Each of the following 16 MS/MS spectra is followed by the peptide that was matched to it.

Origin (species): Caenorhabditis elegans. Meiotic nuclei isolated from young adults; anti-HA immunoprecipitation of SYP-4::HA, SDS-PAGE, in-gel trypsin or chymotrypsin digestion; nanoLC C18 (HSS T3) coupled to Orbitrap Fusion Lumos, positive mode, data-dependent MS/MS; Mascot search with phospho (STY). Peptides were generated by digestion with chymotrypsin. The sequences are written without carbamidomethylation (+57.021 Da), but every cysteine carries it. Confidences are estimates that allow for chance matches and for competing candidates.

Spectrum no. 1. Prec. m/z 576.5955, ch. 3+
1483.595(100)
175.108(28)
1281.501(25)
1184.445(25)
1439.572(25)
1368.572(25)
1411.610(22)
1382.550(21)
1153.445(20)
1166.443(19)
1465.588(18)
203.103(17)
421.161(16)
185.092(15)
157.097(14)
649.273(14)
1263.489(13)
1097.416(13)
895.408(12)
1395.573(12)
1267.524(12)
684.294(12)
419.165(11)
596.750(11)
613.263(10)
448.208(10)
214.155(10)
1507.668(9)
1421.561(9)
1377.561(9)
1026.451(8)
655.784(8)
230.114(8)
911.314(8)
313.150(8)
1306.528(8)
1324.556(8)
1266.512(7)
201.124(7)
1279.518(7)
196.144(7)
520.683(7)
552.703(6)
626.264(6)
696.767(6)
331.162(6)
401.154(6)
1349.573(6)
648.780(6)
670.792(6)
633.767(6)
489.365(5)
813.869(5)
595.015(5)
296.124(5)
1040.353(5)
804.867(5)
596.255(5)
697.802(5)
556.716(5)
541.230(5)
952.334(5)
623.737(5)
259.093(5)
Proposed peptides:
1. TTQIEEMPESIADLI with a calcium ion in place of two protons (+37.947 Da); the site is not settled, probable, 90%
Interpreted peaks: a(2) = 175.108, b(2)-H2O = 185.092, SI internal = 201.124, b(2) = 203.103, TQ internal = 230.114, EE internal = 259.093, b(3)-H2O = 313.150, b(3) = 331.162, y(8) = 895.408, y(9) = 1026.451, b(9) = 1097.416, b(10)-H2O = 1166.443, b(10) = 1184.445, b(11)-H2O = 1279.518, b(12) = 1368.572, b(13)-H2O = 1465.588, b(13) = 1483.595, y(13)-H2O = 1507.668

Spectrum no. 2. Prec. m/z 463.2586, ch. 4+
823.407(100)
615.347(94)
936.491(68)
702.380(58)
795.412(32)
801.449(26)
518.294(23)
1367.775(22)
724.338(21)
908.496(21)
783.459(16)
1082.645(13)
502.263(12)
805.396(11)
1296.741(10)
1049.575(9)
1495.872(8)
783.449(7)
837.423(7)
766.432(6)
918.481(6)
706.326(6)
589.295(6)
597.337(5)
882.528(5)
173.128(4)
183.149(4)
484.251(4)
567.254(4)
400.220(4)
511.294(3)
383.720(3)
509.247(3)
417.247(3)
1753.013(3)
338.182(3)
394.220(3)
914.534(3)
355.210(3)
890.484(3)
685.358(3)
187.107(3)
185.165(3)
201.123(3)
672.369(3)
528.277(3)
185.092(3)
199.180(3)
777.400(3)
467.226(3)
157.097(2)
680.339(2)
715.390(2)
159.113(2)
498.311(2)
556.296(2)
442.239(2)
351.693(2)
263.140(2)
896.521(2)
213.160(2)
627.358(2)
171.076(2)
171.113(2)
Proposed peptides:
1. KQHN(+0.98)GTGVIIVSPTREL, confident, 98%
Modified residues: deamidation on N4 | Monoisotopic mass: 1849.0058 Da | Matched intensity: 75%
Interpreted peaks: GV internal = 157.097, VS-CO internal = 159.113, SP internal = 185.092, VI-CO internal = 185.165, VS internal = 187.107, VI internal = 213.160, y(6)++ = 351.693, PTR internal = 355.210, b(3) = 394.220, y(3)-NH3 = 400.220, y(3) = 417.247, SPTR internal = 442.239, PTRE internal = 484.251, b(4) = 509.247, y(4) = 518.294, y(5)-H2O = 597.337, y(5) = 615.347, y(6)-NH3 = 685.358, y(6) = 702.380, b(7)-H2O = 706.326, b(7) = 724.338, a(8) = 795.412, y(7) = 801.449, b(8)-H2O = 805.396, b(8) = 823.407, y(8)-H2O = 896.521, a(9) = 908.496, y(8) = 914.534, b(9)-H2O = 918.481, b(9) = 936.491, b(10) = 1049.575

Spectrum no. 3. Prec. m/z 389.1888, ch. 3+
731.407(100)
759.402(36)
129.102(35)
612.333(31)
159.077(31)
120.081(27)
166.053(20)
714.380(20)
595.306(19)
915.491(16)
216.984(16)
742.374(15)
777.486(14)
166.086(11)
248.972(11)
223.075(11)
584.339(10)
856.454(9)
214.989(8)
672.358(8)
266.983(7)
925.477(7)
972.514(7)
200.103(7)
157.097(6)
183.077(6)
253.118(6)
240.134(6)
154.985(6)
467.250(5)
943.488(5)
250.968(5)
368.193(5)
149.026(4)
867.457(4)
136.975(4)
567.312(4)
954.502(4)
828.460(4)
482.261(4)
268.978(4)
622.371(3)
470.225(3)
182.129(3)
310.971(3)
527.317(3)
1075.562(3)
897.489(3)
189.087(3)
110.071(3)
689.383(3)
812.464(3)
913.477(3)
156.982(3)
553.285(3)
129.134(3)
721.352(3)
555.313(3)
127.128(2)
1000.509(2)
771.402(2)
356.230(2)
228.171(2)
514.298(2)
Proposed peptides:
1. RGRGGAGFPSGM(+15.99), confident, 99%
Modified residues: oxidation on M12 | Monoisotopic mass: 1164.5458 Da | Matched intensity: 58% | Specificity: one end was not made by the enzyme
Interpreted peaks: immonium F = 120.081, y(2)-CH4SO = 159.077, y(1) = 166.053, y(2) = 223.075, b(5)-NH3 = 467.250, a(6) = 527.317, b(6) = 555.313, a(7) = 584.339, b(7)-NH3 = 595.306, b(7) = 612.333, a(8) = 731.407, b(8)-NH3 = 742.374, b(8) = 759.402, a(9) = 828.460, b(9) = 856.454, a(10) = 915.491, b(10)-H2O = 925.477, b(10) = 943.488, a(11) = 972.514, b(11) = 1000.509

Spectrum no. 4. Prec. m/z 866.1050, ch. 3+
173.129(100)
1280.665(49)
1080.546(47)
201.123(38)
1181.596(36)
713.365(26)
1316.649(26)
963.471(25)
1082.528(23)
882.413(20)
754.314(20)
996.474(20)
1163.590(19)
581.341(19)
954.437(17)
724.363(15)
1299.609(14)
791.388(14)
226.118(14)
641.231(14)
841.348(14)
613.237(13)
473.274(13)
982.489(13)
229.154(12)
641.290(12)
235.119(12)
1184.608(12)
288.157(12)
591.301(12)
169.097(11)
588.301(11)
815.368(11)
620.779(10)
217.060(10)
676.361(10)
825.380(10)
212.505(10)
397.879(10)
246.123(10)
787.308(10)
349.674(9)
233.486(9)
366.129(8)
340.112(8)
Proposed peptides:
1. TVSWDDHLKVVPAGGSGVDSSKAVAN, probable, 90%
Modified residues: none | Monoisotopic mass: 2595.2929 Da | Matched intensity: 49% | Specificity: one end was not made by the enzyme
Interpreted peaks: PA internal = 169.097, a(2) = 173.129, b(2) = 201.123, PAG internal = 226.118, b(3) = 288.157, b(10)++ = 591.301, y(7) = 676.361, y(8) = 791.388, b(7) = 841.348, b(8) = 954.437, b(9) = 1082.528, b(10)-H2O = 1163.590, b(10) = 1181.596, b(11) = 1280.665, y(15)-NH3 = 1299.609, y(15) = 1316.649

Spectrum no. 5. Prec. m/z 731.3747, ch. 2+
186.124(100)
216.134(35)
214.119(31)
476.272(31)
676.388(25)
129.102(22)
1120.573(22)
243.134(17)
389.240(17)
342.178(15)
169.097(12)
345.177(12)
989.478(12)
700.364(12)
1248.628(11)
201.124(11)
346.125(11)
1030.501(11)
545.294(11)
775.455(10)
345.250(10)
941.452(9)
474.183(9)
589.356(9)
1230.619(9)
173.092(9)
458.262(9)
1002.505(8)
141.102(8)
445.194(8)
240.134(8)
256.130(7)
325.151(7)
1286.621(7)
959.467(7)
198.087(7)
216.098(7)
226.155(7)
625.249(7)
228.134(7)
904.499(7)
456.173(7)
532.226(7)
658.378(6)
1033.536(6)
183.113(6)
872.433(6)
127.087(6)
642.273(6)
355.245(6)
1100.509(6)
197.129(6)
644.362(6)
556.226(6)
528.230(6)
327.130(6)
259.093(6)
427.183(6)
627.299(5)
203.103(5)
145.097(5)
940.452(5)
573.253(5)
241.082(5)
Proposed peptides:
1. NVQSEEVSISKEL, confident, 99%
Modified residues: none | Monoisotopic mass: 1460.7359 Da | Matched intensity: 63% | Specificity: one end was not made by the enzyme
Interpreted peaks: SI-H2O internal = 183.113, a(2) = 186.124, QS-H2O internal = 198.087, SI internal = 201.124, b(2) = 214.119, QS internal = 216.098, SK internal = 216.134, VQ internal = 228.134, EE-H2O internal = 241.082, y(2)-H2O = 243.134, EE internal = 259.093, b(3)-NH3 = 325.151, b(3) = 342.178, SKE internal = 345.177, SEE internal = 346.125, y(3) = 389.240, SEEV internal = 445.194, y(4)-H2O = 458.262, QSEE internal = 474.183, y(4) = 476.272, y(5) = 589.356, y(6)-H2O = 658.378, y(6) = 676.388, y(7) = 775.455, y(8) = 904.499, y(9) = 1033.536, y(10) = 1120.573, y(11)-H2O = 1230.619, y(11) = 1248.628

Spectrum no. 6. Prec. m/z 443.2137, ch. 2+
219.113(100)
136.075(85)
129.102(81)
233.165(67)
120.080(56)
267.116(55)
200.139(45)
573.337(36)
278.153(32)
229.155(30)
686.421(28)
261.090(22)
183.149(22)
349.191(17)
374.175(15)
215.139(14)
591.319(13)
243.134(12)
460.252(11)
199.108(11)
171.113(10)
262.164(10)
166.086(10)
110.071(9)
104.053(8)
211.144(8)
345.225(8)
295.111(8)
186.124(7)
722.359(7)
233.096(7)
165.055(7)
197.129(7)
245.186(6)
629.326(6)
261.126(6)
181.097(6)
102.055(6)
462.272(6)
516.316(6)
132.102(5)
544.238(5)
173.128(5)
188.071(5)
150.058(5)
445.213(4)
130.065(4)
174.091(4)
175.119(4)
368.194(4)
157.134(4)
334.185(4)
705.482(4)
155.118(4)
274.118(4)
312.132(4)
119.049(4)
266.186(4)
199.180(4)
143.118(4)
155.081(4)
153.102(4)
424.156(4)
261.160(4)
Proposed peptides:
1. YMEIAKM, confident, 98%
Modified residues: none | Monoisotopic mass: 884.4136 Da | Matched intensity: 27% | Specificity: one end was not made by the enzyme
Interpreted peaks: immonium E = 102.055, immonium M = 104.053, immonium Y = 136.075, y(1) = 150.058, y(2)-NH3 = 261.126, a(2) = 267.116, y(2) = 278.153, b(2) = 295.111, y(3) = 349.191, MEI internal = 374.175, b(3) = 424.156, MEIA internal = 445.213, y(4) = 462.272, y(5) = 591.319, y(6) = 722.359

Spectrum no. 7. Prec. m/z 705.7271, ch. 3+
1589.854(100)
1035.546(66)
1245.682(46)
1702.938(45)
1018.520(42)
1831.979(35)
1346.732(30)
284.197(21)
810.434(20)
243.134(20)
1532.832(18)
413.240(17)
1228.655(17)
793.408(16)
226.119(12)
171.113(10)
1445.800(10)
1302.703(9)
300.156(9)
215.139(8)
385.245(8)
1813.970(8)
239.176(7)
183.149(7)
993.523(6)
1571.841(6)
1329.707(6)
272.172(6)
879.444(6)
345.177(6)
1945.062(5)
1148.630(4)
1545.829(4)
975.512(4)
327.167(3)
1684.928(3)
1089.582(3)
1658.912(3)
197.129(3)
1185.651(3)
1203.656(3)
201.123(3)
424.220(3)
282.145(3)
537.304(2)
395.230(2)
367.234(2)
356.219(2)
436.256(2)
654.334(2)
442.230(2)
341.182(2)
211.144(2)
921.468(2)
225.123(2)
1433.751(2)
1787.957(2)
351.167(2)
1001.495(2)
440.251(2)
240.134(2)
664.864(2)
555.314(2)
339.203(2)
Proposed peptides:
1. GLIEIGSVTPIPQPGNNRPR, confident, 99%
Modified residues: none | Monoisotopic mass: 2114.1596 Da | Matched intensity: 88% | Specificity: one end was not made by the enzyme
Interpreted peaks: b(2) = 171.113, PI-CO internal = 183.149, VT internal = 201.123, PI internal = 211.144, IE-CO internal = 215.139, IE-H2O internal = 225.123, PQ internal = 226.119, IE internal = 243.134, y(2) = 272.172, EIG-H2O internal = 282.145, b(3) = 284.197, EIG internal = 300.156, IPQ internal = 339.203, GSVT internal = 345.177, LIE internal = 356.219, a(4) = 385.245, b(4)-H2O = 395.230, b(4) = 413.240, PIPQ internal = 436.256, y(12)-H2O++ = 664.864, y(7)-NH3 = 793.408, y(7) = 810.434, y(8)-NH3 = 921.468, y(9)-NH3 = 1018.520, y(9) = 1035.546, y(10) = 1148.630, y(11)-NH3 = 1228.655, y(11) = 1245.682, y(12)-NH3 = 1329.707, y(12) = 1346.732, y(13) = 1445.800, y(14) = 1532.832, y(15)-H2O = 1571.841, y(15) = 1589.854, y(16)-H2O = 1684.928, y(16) = 1702.938, y(17)-H2O = 1813.970, y(17) = 1831.979, y(18) = 1945.062

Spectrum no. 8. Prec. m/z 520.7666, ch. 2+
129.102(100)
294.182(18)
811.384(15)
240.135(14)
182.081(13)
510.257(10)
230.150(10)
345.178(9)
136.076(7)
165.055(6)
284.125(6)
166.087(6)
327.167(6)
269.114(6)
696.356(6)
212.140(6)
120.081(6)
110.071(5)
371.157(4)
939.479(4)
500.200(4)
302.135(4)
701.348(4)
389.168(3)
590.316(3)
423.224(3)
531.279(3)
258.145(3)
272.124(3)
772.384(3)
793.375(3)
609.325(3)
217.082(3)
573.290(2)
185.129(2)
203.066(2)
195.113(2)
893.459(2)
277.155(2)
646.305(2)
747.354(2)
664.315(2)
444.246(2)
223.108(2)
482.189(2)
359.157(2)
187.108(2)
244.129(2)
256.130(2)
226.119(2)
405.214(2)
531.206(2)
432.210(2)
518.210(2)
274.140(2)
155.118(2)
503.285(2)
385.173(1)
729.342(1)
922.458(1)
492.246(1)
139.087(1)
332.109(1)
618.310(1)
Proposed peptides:
1. TKDSVSEKF, confident, 99%
Modified residues: none | Monoisotopic mass: 1039.5186 Da | Matched intensity: 40% | Specificity: one end was not made by the enzyme
Interpreted peaks: immonium F = 120.081, y(1) = 166.087, b(2)-H2O = 212.140, b(2) = 230.150, SVS-H2O internal = 256.130, SVS internal = 274.140, y(2)-NH3 = 277.155, DSV-H2O internal = 284.125, y(2) = 294.182, DSV internal = 302.135, b(3)-H2O = 327.167, b(3) = 345.178, DSVS internal = 389.168, y(3)-H2O = 405.214, y(3) = 423.224, b(4) = 432.210, VSEK internal = 444.246, y(4)-H2O = 492.246, a(5) = 503.285, y(4) = 510.257, b(5) = 531.279, a(6) = 590.316, y(5) = 609.325, b(6) = 618.310, y(6) = 696.356, b(7)-H2O = 729.342, b(7) = 747.354, y(7)-H2O = 793.375, y(7) = 811.384, y(8)-NH3 = 922.458, y(8) = 939.479

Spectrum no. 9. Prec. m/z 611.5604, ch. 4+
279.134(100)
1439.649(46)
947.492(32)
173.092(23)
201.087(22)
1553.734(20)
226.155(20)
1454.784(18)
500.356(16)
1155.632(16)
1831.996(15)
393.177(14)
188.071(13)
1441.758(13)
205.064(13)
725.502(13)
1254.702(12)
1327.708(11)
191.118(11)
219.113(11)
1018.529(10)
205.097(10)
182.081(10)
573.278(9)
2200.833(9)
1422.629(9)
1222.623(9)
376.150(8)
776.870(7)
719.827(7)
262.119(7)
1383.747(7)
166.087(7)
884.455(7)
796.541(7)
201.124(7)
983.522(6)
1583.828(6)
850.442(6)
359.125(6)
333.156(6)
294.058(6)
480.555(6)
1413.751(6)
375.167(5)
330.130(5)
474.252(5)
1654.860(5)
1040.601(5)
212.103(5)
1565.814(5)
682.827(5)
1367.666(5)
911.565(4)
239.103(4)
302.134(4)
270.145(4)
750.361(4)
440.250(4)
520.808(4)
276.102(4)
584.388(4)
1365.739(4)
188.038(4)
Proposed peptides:
1. AEESVTATAEAEVDEDAPKPKKK, confident, 99%
Modified residues: none | Monoisotopic mass: 2442.2126 Da | Matched intensity: 25% | Specificity: one end was not made by the enzyme
Interpreted peaks: a(2) = 173.092, b(2) = 201.087, a(3) = 302.134, b(3) = 330.130, y(4) = 500.356, y(9)++ = 520.808, y(6) = 725.502, y(7) = 796.541, y(8) = 911.565, y(9) = 1040.601, y(10) = 1155.632, y(11) = 1254.702, y(12)-H2O = 1365.739, y(12) = 1383.747, y(13) = 1454.784, y(14)-H2O = 1565.814, y(14) = 1583.828, y(15) = 1654.860

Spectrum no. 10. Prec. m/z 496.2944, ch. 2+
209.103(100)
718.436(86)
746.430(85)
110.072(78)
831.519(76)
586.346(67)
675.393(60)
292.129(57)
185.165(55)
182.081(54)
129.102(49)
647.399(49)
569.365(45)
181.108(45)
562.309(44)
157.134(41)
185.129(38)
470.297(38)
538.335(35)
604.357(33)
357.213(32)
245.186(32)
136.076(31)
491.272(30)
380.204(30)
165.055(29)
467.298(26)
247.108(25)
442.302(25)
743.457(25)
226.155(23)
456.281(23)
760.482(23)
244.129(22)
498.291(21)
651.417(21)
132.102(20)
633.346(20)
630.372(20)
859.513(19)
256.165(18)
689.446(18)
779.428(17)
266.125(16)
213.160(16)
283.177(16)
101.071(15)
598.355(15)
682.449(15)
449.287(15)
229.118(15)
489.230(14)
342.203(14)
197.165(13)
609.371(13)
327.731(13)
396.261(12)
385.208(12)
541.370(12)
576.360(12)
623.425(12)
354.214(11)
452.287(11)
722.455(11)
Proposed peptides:
1. VIKDLIQY, probable, 90%
Modified residues: none | Monoisotopic mass: 990.5750 Da | Matched intensity: 17% | Specificity: one end was not made by the enzyme
Interpreted peaks: immonium Q = 101.071, immonium Y = 136.076, y(1) = 182.081, a(2) = 185.165, b(2) = 213.160, y(2)-H2O = 292.129, b(4) = 456.281, a(5) = 541.370, b(5) = 569.365, b(6) = 682.449, y(6) = 779.428

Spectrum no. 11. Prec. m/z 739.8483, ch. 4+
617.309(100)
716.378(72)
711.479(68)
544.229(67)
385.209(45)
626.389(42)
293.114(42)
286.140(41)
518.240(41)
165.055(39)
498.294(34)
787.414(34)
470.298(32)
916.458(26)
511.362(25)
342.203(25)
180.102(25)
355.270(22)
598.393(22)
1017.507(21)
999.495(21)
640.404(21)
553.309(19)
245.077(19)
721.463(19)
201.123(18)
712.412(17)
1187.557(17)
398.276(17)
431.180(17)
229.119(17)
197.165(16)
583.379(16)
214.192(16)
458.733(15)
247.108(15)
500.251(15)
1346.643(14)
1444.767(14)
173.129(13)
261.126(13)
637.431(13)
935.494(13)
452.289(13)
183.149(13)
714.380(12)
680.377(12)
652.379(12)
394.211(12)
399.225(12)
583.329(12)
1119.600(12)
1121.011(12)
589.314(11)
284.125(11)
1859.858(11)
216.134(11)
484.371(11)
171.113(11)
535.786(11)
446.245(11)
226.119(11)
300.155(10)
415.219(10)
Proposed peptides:
1. M(+15.99)RDVVVAETVDDIDKNKDGSVDLDEY, probable, 90%
Modified residues: oxidation on M1 | Monoisotopic mass: 2955.3655 Da | Matched intensity: 38% | Specificity: one end was not made by the enzyme
Interpreted peaks: y(2)-H2O = 293.114, b(5)-H2O++ = 300.155, b(7)-H2O++ = 385.209, b(7)++ = 394.211, VVAE internal = 399.225, SVDL internal = 415.219, TVDD internal = 431.180, b(8)++ = 458.733, b(9)-H2O++ = 500.251, b(4) = 518.240, b(5)-CH4SO = 553.309, a(5) = 589.314, b(5) = 617.309, b(6)-CH4SO = 652.379, b(6) = 716.378, b(7) = 787.414, b(8) = 916.458, b(9)-H2O = 999.495, b(9) = 1017.507, y(20)++ = 1121.011

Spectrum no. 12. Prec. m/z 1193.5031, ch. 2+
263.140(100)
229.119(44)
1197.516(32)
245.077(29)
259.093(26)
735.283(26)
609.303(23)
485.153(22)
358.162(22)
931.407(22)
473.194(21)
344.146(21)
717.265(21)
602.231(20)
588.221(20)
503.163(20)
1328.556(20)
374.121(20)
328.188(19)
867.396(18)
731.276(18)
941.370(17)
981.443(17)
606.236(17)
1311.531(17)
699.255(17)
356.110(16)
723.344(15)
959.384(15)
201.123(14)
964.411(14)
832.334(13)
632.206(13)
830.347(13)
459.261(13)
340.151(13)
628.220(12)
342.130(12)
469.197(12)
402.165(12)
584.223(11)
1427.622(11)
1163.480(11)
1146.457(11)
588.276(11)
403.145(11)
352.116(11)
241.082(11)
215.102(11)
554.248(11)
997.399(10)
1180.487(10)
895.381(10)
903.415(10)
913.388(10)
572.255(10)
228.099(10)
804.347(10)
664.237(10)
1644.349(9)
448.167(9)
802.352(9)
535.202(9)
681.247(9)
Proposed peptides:
1. LDVEDEEEVMSENGSNKSNNF, confident, 99%
Modified residues: none | Monoisotopic mass: 2384.9914 Da | Matched intensity: 41% | Specificity: one end was not made by the enzyme
Interpreted peaks: a(2) = 201.123, b(2) = 229.119, b(3) = 328.188, EEV-H2O internal = 340.151, DVE internal = 344.146, EDE-H2O internal = 356.110, EEV internal = 358.162, EDE internal = 374.121, EDEE internal = 503.163, b(5)-H2O = 554.248, b(5) = 572.255, y(5) = 609.303, y(6) = 723.344, a(7) = 802.352, b(7) = 830.347, y(8) = 867.396, b(8)-H2O = 941.370, b(8) = 959.384, y(9)-NH3 = 964.411, y(9) = 981.443, y(11)-NH3 = 1180.487, y(11) = 1197.516, y(12)-NH3 = 1311.531, y(12) = 1328.556, y(13) = 1427.622

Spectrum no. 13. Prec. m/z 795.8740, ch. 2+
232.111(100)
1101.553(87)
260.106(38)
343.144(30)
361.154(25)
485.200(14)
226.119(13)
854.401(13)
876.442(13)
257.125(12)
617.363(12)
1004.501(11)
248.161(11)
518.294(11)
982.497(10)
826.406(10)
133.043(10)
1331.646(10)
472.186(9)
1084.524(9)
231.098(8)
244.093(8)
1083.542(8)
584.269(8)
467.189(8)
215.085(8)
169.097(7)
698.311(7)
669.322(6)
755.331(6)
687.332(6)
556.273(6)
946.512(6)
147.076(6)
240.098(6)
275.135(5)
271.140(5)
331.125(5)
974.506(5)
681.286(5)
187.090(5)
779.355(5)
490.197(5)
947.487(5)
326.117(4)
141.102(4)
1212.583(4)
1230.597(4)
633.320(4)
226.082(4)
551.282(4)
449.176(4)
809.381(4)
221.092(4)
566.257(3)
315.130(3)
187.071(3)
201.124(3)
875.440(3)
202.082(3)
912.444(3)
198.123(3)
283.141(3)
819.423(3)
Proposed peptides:
1. CVTEPGAGSDVNGVKT, confident, 99%
Modified residues: only the fixed ones | Monoisotopic mass: 1589.7355 Da | Matched intensity: 69% | Specificity: one end was not made by the enzyme
Interpreted peaks: a(1) = 133.043, VT internal = 201.124, PGA internal = 226.119, TE internal = 231.098, a(2) = 232.111, y(2) = 248.161, b(2) = 260.106, VNG internal = 271.140, PGAG internal = 283.141, AGSD internal = 331.125, b(3)-H2O = 343.144, b(3) = 361.154, b(4)-H2O = 472.186, PGAGSD internal = 485.200, b(4) = 490.197, y(5) = 518.294, y(12)++ = 551.282, y(6) = 617.363, y(8) = 819.423, y(9) = 876.442, y(10) = 947.487, y(11) = 1004.501, y(12)-H2O = 1083.542, y(12)-NH3 = 1084.524, y(12) = 1101.553, y(13)-H2O = 1212.583, y(13) = 1230.597, y(14) = 1331.646

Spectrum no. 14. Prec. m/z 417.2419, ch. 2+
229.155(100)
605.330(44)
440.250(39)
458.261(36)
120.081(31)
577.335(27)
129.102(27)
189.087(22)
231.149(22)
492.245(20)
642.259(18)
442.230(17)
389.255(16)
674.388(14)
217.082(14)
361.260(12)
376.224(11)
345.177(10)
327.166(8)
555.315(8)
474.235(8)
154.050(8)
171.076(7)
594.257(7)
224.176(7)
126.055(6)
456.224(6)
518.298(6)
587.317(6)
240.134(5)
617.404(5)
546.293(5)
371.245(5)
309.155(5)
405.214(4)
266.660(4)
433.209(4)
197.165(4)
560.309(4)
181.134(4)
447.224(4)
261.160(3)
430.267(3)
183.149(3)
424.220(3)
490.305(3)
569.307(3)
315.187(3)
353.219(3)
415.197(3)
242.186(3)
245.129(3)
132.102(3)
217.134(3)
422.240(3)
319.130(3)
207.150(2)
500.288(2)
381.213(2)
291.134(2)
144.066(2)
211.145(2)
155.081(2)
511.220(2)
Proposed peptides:
1. SEKLFPL, confident, 98%
Modified residues: none | Monoisotopic mass: 832.4695 Da | Matched intensity: 59%
Interpreted peaks: immonium F = 120.081, y(1) = 132.102, a(2) = 189.087, y(2)-H2O = 211.145, b(2) = 217.082, FP-CO internal = 217.134, y(2) = 229.155, KL internal = 242.186, FP internal = 245.129, LF internal = 261.160, b(3)-H2O = 327.166, b(3) = 345.177, y(3) = 376.224, KLF internal = 389.255, a(4) = 430.267, b(4)-H2O = 440.250, b(4) = 458.261, EKLF internal = 518.298, a(5) = 577.335, b(5)-H2O = 587.317, b(5) = 605.330, y(5) = 617.404

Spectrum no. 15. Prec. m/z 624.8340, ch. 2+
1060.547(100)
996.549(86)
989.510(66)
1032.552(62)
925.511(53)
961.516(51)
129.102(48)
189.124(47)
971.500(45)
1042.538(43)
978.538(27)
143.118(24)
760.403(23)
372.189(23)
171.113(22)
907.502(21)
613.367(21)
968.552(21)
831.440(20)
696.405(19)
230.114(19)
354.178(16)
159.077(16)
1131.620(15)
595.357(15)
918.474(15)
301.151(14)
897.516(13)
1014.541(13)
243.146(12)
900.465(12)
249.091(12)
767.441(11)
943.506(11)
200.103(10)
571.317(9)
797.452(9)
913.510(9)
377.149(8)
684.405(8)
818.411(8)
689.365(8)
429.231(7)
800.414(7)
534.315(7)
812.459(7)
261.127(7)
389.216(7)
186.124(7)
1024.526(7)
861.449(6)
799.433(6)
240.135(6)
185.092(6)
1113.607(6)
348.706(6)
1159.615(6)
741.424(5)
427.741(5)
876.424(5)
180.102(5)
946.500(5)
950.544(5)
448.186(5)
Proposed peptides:
1. GGKEKIM(+15.99)TGAAVA, confident, 99%
Modified residues: oxidation on M7 | Monoisotopic mass: 1247.6544 Da | Matched intensity: 67% | Specificity: one end was not made by the enzyme
Interpreted peaks: y(2)-H2O = 171.113, y(2) = 189.124, GAA internal = 200.103, TGA internal = 230.114, b(3) = 243.146, TGAA internal = 301.151, b(4)-H2O = 354.178, b(4) = 372.189, M(+15.99)TGA internal = 377.149, b(6)-H2O = 595.357, b(6) = 613.367, b(7)-CH4SO = 696.405, b(7) = 760.403, b(8)-CH4SO = 797.452, b(8) = 861.449, b(9)-H2O = 900.465, b(9) = 918.474, b(10)-CH4SO = 925.511, a(10) = 961.516, b(10)-H2O = 971.500, b(10) = 989.510, b(11)-CH4SO = 996.549, a(11) = 1032.552, b(11)-H2O = 1042.538, b(11) = 1060.547, a(12) = 1131.620, b(12) = 1159.615

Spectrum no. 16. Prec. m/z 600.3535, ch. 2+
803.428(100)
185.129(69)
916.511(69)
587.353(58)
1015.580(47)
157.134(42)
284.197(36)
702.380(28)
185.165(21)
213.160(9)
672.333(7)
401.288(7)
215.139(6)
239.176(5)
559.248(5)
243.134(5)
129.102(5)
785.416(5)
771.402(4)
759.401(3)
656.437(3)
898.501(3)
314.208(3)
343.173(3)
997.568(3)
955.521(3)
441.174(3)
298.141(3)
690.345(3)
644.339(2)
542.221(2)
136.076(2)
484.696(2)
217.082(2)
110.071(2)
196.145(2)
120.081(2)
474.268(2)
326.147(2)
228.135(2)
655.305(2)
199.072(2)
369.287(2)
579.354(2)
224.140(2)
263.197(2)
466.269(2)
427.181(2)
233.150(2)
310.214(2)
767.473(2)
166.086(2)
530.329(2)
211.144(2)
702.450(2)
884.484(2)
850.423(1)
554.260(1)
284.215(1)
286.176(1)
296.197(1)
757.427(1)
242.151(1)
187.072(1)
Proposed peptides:
1. AIVITDGERIL, confident, 99%
Modified residues: none | Monoisotopic mass: 1198.6921 Da | Matched intensity: 84% | Specificity: one end was not made by the enzyme
Interpreted peaks: a(2) = 157.134, b(2) = 185.129, IV-CO internal = 185.165, GE internal = 187.072, TD-H2O internal = 199.072, IV internal = 213.160, IT internal = 215.139, TD internal = 217.082, b(3) = 284.197, VIT-H2O internal = 296.197, VIT internal = 314.208, GER internal = 343.173, y(3) = 401.288, y(4) = 530.329, y(5) = 587.353, y(6) = 702.380, y(7)-H2O = 785.416, y(7) = 803.428, y(8)-H2O = 898.501, y(8) = 916.511, b(9) = 955.521, y(9)-H2O = 997.568, y(9) = 1015.580